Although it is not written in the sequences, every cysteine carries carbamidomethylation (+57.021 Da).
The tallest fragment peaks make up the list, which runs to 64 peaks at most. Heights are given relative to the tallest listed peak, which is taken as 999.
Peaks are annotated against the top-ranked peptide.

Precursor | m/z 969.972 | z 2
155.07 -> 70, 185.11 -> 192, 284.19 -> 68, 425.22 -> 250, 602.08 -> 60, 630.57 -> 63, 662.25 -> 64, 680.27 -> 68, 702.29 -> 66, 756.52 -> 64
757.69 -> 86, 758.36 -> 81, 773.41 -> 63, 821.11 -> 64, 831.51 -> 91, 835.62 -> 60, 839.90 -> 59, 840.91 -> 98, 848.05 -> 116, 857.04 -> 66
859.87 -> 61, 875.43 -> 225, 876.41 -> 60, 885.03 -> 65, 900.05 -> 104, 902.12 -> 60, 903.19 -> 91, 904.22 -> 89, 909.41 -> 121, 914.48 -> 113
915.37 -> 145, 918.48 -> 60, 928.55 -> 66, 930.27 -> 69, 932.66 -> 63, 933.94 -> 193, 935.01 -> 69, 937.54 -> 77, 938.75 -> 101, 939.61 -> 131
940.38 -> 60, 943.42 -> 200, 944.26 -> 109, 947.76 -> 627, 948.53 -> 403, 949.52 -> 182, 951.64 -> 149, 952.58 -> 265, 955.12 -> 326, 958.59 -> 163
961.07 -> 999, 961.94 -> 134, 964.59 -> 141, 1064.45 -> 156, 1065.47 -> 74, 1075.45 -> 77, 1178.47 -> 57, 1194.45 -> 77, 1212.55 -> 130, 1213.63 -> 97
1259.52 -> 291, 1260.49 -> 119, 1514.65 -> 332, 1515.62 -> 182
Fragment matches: -
Interpretation: no confident match

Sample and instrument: Organism(s): Homo sapiens. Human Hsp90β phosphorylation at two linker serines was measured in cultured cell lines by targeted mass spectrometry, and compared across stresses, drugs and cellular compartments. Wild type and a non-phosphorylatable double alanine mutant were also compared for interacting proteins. Instrument: Orbitrap Fusion. Expect fragment mass errors of up to 0.5 m/z.